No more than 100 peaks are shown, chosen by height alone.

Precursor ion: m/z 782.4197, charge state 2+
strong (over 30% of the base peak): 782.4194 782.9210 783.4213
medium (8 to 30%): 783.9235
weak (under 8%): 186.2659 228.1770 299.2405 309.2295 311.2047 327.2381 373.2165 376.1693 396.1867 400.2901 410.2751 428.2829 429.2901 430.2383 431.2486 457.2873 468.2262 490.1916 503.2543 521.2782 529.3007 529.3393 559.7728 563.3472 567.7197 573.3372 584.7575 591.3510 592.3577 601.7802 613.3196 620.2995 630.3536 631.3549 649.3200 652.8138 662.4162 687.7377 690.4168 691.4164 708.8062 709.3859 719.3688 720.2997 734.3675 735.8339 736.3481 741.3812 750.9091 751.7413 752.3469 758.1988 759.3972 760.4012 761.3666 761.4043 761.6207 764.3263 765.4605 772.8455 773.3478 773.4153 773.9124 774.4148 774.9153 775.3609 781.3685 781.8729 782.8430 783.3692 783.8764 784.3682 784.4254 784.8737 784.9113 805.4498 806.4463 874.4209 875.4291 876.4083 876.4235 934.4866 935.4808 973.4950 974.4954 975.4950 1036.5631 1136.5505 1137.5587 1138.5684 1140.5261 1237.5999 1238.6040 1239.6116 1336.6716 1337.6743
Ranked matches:
  KVVTYVDETVGPTR: very high
Formula: C69H114N18O23; Precursor mass error: -3.6 ppm; Backbone bonds with an ion: 10 of 13; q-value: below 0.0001; Neutral mass: 1562.825 Da
What each peak is: a3+ at 299.2405, b3-H2O+ at 309.2295, b3+ at 327.2381, y3+ at 373.2165, a4+ at 400.2901, b4-H2O+ at 410.2751, b4+ at 428.2829, b4+ isotope at 429.2901, y4+ at 430.2383, y5+ at 529.3007, y10-H2O++ at 559.7728, b5-H2O+ at 573.3372, b5+ at 591.3510, b5+ isotope at 592.3577, y6-NH3+ at 613.3196, y6+ at 630.3536, y6+ isotope at 631.3549, a6+ at 662.4162, b6+ at 690.4168, b6+ isotope at 691.4164, y7-H2O+ at 741.3812, y7+ at 759.3972, y7+ isotope at 760.4012, y7+ 2nd isotope at 761.4043, precursor-H2O++ at 773.4153, precursor-NH3++ at 773.9124, precursor-NH3++ isotope at 774.4148, precursor-NH3++ 2nd isotope at 774.9153, precursor++ at 782.4194, precursor++ isotope at 782.9210, precursor++ 2nd isotope at 783.4213, precursor++ 3rd isotope at 783.9235, b7+ at 805.4498, b7+ isotope at 806.4463, y8+ at 874.4209, y8+ isotope at 875.4291, b8+ at 934.4866, y9+ at 973.4950, y9+ isotope at 974.4954, y9+ 2nd isotope at 975.4950, y10+ at 1136.5505, y10+ isotope at 1137.5587, y10+ 2nd isotope at 1138.5684, y11+ at 1237.5999, y11+ isotope at 1238.6040, y11+ 2nd isotope at 1239.6116, y12+ at 1336.6716, y12+ isotope at 1337.6743

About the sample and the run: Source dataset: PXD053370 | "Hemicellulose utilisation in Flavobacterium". Taxon: Flavobacterium sp. F52. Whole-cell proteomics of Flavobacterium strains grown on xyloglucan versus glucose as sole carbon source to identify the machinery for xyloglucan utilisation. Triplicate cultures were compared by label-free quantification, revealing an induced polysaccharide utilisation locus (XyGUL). The proteins were cleaved with trypsin. Instrument: Orbitrap Fusion.